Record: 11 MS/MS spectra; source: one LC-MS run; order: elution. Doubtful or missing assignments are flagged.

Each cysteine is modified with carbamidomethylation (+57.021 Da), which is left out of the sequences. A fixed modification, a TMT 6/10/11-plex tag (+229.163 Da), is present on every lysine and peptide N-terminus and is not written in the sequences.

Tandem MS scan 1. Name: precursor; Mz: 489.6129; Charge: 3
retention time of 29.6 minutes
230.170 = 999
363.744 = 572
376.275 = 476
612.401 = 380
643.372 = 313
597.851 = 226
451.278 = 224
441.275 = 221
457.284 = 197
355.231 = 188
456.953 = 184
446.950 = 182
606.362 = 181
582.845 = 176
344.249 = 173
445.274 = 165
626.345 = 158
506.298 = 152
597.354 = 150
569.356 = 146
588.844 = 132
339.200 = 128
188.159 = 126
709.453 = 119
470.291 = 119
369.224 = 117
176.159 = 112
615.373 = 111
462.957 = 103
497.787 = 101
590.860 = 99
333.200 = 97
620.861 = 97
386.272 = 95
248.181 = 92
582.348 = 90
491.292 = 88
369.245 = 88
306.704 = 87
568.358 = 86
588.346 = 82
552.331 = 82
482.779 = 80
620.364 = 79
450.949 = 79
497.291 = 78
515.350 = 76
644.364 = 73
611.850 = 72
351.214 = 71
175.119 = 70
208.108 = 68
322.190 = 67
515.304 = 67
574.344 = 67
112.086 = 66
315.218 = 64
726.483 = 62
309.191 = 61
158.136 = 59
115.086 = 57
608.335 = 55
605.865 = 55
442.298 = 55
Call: RTSS(ph)PPRK 90%
Modifications: phosphorylation on S4
Matched intensity: 47%
Fragment annotation:
112.09  immonium R-NH3
230.17  intact tag
306.70  y3-NH3++
315.22  y3++
322.19  b4-H3PO4++
351.21  int PPR
355.23  y4-NH3++
363.74  y4++
376.28  y1
386.27  b1
456.95  parent-H3PO4+++
457.28  parent-H3PO4+++ isotope
470.29  b2-NH3
497.29  b7-H3PO4++
515.35  y2-NH3
574.34  b3
612.40  y3-NH3
643.37  b4-H3PO4
709.45  y4-NH3
726.48  y4

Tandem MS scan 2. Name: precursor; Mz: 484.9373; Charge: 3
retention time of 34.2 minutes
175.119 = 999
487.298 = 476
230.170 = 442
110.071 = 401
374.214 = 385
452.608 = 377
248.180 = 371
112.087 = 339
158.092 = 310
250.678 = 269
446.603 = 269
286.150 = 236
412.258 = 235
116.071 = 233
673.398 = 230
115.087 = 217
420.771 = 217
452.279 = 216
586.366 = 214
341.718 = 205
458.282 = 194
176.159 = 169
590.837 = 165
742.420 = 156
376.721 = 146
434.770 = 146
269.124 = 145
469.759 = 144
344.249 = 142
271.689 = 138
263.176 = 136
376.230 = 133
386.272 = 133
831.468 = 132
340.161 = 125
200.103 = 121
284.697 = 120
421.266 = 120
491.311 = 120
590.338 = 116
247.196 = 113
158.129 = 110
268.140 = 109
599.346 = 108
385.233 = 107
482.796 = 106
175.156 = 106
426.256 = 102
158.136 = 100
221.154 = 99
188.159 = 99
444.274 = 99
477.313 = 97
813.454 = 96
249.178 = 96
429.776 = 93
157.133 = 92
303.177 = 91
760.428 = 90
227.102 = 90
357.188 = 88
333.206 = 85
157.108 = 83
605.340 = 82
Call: RRAS(ph)SVLAQR 98%
Modifications: phosphorylation on S4
Matched intensity: 47%
Fragment annotation:
112.09  immonium R-NH3
157.11  y1-H2O
158.09  y1-NH3
175.12  y1
230.17  intact tag
263.18  b2-NH3++
271.69  b2++
286.15  y2-NH3
303.18  y2
341.72  b4-H3PO4++
357.19  y3-NH3
374.21  y3
385.23  b5-H3PO4++
386.27  b1
412.26  int VLAQ
434.77  b6-H3PO4++
452.28  parent-H3PO4+++
487.30  y4
491.31  b7-H3PO4++
586.37  y5
673.40  y6
742.42  y7-H3PO4
813.45  y8-H3PO4

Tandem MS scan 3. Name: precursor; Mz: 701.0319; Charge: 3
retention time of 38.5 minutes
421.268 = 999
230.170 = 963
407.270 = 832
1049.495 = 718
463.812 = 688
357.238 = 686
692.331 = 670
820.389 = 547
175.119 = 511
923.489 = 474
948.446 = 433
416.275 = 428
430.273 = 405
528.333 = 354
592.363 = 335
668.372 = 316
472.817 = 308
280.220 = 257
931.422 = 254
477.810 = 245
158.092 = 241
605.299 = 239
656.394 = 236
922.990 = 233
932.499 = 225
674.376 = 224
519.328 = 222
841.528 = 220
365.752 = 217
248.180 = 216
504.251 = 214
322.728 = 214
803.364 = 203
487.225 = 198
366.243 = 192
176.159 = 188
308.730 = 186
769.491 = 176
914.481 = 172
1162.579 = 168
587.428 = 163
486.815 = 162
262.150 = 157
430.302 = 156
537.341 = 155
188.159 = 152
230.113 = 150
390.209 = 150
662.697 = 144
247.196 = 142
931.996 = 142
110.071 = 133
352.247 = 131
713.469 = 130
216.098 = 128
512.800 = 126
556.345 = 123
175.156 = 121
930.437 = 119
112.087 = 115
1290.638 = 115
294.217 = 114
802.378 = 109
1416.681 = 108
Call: KGS(ph)QITQQSTNQSR 99%
Modifications: phosphorylation on S3
Matched intensity: 59%
Fragment annotation:
112.09  immonium R-NH3
158.09  y1-NH3
175.12  y1
216.10  int QS
230.11  int TQ
230.17  intact tag
262.15  y2
294.22  b1++
322.73  b2++
357.24  b3-H3PO4++
390.21  y3
421.27  b4-H3PO4++
477.81  b5-H3PO4++
487.23  y4-NH3
504.25  y4
528.33  b6-H3PO4++
587.43  b1
592.36  b7-H3PO4++
605.30  y5
656.39  b8-H3PO4++
668.37  parent-H3PO4+++
692.33  y6
713.47  b3-H3PO4
802.38  y7-H2O
803.36  y7-NH3
820.39  y7
841.53  b4-H3PO4
930.44  y8-H2O
931.42  y8-NH3
948.45  y8
1049.50  y9
1162.58  y10
1290.64  y11
1416.68  y13-H3PO4

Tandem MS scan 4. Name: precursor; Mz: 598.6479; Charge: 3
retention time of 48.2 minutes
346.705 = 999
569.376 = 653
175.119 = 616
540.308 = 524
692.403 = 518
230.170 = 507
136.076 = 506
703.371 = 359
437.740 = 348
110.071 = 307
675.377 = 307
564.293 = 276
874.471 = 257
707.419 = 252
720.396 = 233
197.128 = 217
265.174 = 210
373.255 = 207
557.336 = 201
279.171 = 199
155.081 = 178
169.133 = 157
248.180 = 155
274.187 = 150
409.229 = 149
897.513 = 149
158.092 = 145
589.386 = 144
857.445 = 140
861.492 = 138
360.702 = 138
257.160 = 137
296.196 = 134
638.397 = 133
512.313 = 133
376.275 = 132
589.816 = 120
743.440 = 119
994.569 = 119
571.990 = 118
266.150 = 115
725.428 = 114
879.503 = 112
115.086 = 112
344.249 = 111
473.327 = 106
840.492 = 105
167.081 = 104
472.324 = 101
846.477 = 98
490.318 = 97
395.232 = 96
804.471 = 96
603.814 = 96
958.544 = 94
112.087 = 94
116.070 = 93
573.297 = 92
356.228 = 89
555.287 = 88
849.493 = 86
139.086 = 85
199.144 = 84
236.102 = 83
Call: RGNYPGPSS(ph)PVVVR 95%
Modifications: phosphorylation on S9
Matched intensity: 61%
Fragment annotation:
112.09  immonium R-NH3
136.08  immonium Y
155.08  int PG
158.09  y1-NH3
169.13  int PV-CO
175.12  y1
197.13  int PV
199.14  int VV
230.17  intact tag
257.16  y2-NH3
274.19  y2
279.17  b3++
296.20  int PVV
356.23  y3-NH3
360.70  b4++
373.26  y3
409.23  b5++
437.74  b6++
472.32  y4
540.31  b3-NH3
557.34  b3
564.29  b9-H3PO4++
569.38  y5
638.40  y6-H3PO4
692.40  a4
703.37  b4-NH3
720.40  b4
725.43  y7-H3PO4
846.48  a6
857.45  b6-NH3
874.47  b6
879.50  y9-H3PO4

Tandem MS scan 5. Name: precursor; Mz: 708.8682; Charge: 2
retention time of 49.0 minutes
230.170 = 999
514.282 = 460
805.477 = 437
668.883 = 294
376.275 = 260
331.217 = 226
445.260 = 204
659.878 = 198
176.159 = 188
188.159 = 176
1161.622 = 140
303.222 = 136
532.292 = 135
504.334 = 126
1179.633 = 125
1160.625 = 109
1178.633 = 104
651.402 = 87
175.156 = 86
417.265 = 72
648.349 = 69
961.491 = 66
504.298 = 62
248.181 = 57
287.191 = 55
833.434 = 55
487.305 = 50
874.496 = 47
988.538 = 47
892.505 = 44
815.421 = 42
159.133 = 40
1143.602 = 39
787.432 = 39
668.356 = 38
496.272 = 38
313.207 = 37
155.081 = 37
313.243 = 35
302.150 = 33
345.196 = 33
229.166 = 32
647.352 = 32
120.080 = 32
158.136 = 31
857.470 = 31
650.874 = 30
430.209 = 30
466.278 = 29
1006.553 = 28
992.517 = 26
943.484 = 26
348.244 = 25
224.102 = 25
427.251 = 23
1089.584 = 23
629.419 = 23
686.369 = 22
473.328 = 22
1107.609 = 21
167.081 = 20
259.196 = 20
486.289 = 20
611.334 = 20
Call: TNS(ph)PGFQK 99%
Modifications: phosphorylation on S3
Matched intensity: 59%
Fragment annotation:
120.08  immonium F
155.08  int PG
230.17  intact tag
302.15  int PGF
303.22  a1
331.22  b1
376.28  y1
417.27  a2
427.25  b2-H2O
430.21  int PGFQ
445.26  b2
487.31  y2-NH3
504.33  y2
514.28  b3-H3PO4
611.33  b4-H3PO4
651.40  y3
659.88  parent-H3PO4++
668.36  b5-H3PO4
805.48  y5
815.42  b6-H3PO4
874.50  y6-H3PO4
943.48  b7-H3PO4
988.54  y7-H3PO4

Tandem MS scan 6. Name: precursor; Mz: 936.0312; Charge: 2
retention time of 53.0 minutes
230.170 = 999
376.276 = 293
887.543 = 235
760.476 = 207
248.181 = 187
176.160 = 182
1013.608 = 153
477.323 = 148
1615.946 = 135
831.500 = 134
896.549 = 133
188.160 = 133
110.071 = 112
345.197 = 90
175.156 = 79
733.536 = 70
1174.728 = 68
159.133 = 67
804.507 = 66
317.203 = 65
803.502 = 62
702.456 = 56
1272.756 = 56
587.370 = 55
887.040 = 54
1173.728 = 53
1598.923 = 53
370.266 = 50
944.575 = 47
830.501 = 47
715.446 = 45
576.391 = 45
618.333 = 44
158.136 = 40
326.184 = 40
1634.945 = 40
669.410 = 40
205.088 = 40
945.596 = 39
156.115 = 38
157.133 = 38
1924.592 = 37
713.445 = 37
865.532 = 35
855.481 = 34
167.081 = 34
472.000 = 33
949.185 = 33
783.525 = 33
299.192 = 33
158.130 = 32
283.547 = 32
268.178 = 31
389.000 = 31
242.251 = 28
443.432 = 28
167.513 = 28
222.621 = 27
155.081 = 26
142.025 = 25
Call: DKEIS(ph)PSVTK 99%
Modifications: phosphorylation on S5
Matched intensity: 46%
Fragment annotation:
230.17  intact tag
317.20  a1
345.20  b1
376.28  y1
477.32  y2
576.39  y3
702.46  b2
760.48  y5
803.50  a3
831.50  b3
887.04  parent-H3PO4++
944.58  b4
1013.61  b5-H3PO4

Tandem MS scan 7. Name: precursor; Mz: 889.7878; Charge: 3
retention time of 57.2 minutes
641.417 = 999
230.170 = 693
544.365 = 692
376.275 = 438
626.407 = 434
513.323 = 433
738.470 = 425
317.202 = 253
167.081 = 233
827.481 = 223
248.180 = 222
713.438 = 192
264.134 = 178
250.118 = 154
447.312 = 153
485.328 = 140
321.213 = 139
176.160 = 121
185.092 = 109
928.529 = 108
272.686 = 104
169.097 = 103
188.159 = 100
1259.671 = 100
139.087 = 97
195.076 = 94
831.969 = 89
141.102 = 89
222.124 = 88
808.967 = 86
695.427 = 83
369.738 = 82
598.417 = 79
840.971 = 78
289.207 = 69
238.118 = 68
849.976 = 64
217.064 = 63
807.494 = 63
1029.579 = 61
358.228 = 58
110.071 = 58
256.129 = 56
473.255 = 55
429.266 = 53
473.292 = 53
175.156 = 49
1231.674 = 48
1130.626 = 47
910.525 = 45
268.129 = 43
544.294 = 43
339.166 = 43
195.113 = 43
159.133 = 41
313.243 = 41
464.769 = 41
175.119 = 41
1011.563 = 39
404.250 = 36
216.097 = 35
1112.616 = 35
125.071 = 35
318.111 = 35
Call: SPVLSNTTTEPASTM(ox)S(ph)PPPAK 85%
Modifications: oxidation on M15 and phosphorylation on S16
Matched intensity: 73%
Fragment annotation:
141.10  int PA-CO
169.10  int PA
195.11  int PP
216.10  int NT
230.17  intact tag
238.12  int PAS-H2O
256.13  int PAS
272.69  y3++
289.21  a1
317.20  b1
321.21  y4++
369.74  y5++
376.28  y1
404.25  y6-H3PO4++
447.31  y2
485.33  a3
513.32  b3
544.37  y3
598.42  a4
626.41  b4
641.42  y4
695.43  b5-H2O
713.44  b5
738.47  y5
807.49  y6-H3PO4
827.48  b6
910.53  b7-H2O
928.53  b7
1011.56  b8-H2O
1029.58  b8
1112.62  b9-H2O
1130.63  b9
1231.67  a10
1259.67  b10

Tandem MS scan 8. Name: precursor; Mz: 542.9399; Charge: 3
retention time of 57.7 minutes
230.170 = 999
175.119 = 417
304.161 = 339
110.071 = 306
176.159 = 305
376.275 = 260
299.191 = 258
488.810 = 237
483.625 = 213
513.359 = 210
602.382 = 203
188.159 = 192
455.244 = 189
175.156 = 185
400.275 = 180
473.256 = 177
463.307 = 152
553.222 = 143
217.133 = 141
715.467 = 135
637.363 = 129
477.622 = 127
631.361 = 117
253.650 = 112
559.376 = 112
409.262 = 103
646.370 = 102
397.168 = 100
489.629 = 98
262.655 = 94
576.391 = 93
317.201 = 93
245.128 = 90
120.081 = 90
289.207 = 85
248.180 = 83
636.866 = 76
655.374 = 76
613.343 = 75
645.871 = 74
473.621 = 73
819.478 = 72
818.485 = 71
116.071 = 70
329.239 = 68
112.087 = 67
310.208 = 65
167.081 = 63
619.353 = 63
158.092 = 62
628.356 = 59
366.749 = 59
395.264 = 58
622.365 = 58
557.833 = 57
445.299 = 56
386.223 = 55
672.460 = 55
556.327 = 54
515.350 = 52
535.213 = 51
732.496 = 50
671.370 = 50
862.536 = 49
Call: S(ph)SS(ph)PFLSKR 55%; SS(ph)S(ph)PFLSKR 45%
These differ only in where the modification sits.
Fragment annotation (best match):
112.09  immonium R-NH3
120.08  immonium F
158.09  y1-NH3
175.12  y1
230.17  intact tag
310.21  y3++
366.75  y4++
386.22  b2-H3PO4
397.17  b1
488.81  y6++
515.35  y2-NH3
553.22  b3-H3PO4
602.38  y3-NH3
715.47  y4-NH3
732.50  y4
862.54  y5-NH3

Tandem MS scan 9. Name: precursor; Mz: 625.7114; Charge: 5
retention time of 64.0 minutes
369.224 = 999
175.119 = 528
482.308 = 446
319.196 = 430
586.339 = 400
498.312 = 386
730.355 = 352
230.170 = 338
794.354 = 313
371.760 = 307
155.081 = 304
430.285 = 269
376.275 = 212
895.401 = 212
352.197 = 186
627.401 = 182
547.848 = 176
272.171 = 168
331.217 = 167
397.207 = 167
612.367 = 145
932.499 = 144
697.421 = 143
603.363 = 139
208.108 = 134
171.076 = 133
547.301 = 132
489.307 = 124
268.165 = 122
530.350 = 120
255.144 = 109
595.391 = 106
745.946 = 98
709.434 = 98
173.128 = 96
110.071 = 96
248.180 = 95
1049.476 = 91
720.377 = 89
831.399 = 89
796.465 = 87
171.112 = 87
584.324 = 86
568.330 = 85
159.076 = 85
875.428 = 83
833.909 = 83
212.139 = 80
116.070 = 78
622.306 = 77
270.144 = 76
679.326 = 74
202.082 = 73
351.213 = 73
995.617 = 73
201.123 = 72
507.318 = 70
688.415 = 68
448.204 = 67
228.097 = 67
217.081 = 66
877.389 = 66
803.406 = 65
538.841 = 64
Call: TVSS(ph)PPTS(ph)PRPGSAATVSASTSNIIPPR 15%; TVSS(ph)PPTSPRPGSAATVS(ph)ASTSNIIPPR 10%; TVSS(ph)PPTSPRPGSAAT(ph)VSASTSNIIPPR 10%; TVSS(ph)PPTSPRPGS(ph)AATVSASTSNIIPPR 10%
These differ only in where the modification sits.
Fragment annotation (best match):
175.12  y1
230.17  intact tag
255.14  y2-NH3
272.17  y2
331.22  b1
351.21  y3-H2O
352.20  y3-NH3
369.22  y3
430.29  b2
482.31  y4
586.34  b4-H3PO4
595.39  y5
622.31  parent-NH3^5
709.43  y6
796.47  y7
932.50  y19-H2O++

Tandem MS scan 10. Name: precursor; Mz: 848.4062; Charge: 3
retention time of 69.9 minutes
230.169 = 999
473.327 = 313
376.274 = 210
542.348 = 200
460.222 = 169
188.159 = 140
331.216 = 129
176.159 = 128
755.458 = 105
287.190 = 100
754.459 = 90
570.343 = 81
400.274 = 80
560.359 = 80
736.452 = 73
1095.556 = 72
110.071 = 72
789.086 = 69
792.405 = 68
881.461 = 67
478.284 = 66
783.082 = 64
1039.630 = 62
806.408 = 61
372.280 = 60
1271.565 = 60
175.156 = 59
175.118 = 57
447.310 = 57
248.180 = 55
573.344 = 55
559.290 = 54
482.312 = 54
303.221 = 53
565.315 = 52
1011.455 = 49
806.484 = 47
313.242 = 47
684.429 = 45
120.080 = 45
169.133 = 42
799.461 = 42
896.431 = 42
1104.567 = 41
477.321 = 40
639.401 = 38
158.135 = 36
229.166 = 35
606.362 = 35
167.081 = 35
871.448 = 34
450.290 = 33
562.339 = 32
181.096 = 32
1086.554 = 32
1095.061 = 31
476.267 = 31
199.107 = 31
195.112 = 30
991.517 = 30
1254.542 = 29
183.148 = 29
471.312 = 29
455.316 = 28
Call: TFSFS(ph)DDENKPPS(ph)PK 95%
Modifications: phosphorylation on S5 and phosphorylation on S13
Matched intensity: 47%
Fragment annotation:
120.08  immonium F
230.17  intact tag
303.22  a1
331.22  b1
376.27  y1
450.29  a2
455.32  y2-H2O
473.33  y2
478.28  b2
542.35  y3-H3PO4
565.32  b3
639.40  y4-H3PO4
736.45  y5-H3PO4
806.41  b10-H3PO4++
896.43  b6-H3PO4
1011.46  b7-H3PO4
1254.54  b9-H3PO4

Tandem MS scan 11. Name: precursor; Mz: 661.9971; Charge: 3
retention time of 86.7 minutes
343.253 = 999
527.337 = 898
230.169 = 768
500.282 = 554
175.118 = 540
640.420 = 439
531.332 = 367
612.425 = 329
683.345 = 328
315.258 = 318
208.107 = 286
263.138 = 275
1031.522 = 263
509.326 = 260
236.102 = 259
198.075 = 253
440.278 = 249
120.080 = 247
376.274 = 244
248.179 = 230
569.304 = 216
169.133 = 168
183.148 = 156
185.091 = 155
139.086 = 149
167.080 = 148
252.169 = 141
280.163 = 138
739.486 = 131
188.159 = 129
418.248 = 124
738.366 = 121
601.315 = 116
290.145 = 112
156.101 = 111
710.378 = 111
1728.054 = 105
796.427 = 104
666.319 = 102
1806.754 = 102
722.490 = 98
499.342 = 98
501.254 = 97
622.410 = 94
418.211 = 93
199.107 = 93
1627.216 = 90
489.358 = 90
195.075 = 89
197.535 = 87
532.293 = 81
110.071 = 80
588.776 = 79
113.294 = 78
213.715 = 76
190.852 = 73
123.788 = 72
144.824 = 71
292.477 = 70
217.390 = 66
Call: IPSIVSS(ph)PLNS(ph)PLDR 75%; IPSIVS(ph)SPLNS(ph)PLDR 20%
These differ only in where the modification sits.
Fragment annotation (best match):
167.08  int PS-H2O
175.12  y1
185.09  int PS
230.17  intact tag
290.15  y2
315.26  a1
343.25  b1
499.34  a3
500.28  y4
509.33  b3-H2O
527.34  b3
569.30  y5-H3PO4
612.43  a4
622.41  b4-H2O
640.42  b4
683.35  y6-H3PO4
739.49  b5
796.43  y7-H3PO4

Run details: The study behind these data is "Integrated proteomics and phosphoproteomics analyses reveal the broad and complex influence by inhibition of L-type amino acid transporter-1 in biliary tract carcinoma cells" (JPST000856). Material from Homo sapiens was analysed. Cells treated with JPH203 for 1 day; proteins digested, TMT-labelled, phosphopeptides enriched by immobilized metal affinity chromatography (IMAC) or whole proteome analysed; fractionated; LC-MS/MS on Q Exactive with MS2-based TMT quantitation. Sample conditions: strain: KKU-100; material: biliary tract cancer cells; extract: IMAC phosphopeptide enrichment. Enzymatic digestion was performed using trypsin. The instrument used was Q Exactive.